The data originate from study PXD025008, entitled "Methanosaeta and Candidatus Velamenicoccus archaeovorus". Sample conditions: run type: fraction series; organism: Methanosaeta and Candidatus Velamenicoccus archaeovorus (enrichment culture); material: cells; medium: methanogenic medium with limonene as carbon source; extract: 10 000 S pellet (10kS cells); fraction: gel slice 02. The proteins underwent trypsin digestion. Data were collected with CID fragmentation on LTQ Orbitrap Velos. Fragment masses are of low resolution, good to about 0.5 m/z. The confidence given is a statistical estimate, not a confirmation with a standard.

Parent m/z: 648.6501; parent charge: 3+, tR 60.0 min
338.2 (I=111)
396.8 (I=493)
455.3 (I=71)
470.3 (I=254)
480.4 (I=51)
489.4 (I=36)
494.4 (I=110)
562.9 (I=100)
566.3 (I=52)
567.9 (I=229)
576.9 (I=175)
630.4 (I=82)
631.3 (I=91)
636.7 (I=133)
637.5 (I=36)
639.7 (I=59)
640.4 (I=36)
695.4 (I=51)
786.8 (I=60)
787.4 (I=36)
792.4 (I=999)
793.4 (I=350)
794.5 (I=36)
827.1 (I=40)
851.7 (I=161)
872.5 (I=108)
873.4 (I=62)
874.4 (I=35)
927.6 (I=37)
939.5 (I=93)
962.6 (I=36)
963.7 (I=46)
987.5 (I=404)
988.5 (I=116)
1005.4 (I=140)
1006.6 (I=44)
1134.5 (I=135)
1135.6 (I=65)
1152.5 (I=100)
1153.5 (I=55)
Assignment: ELEYKDNIFPEIDYR
P(correct): 99%
Modifications: none | Formula: C89H130N20O29 | Monoisotopic mass: 1942.9313 Da | Precursor mass error: -1.4 ppm | Bond coverage: 7 of 14 | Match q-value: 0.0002 | Neutral mass: 1942.928 Da | Order taken from the database: E1-L2, Y4-I8, I12-D13, Y14-R15
Ions assigned: 338.2 (y2), 566.3 (y4), 695.4 (y5), 792.4 (y6), 396.8 (y6 2+), 939.5 (y7), 470.3 (y7 2+), 786.8 (y12 2+), 851.7 (y13 2+), 1005.4 (b8), 1152.5 (b9), 576.9 (b9 2+), 987.5 (b8-H2O), 494.4 (b8-H2O 2+), 1134.5 (b9-H2O), 567.9 (b9-H2O 2+ or y13 3+), 793.4 (y6 M+1), 988.5 (b8-H2O M+1), 1006.6 (b8 M+1), 1135.6 (b9-H2O M+1), 1153.5 (b9 M+1)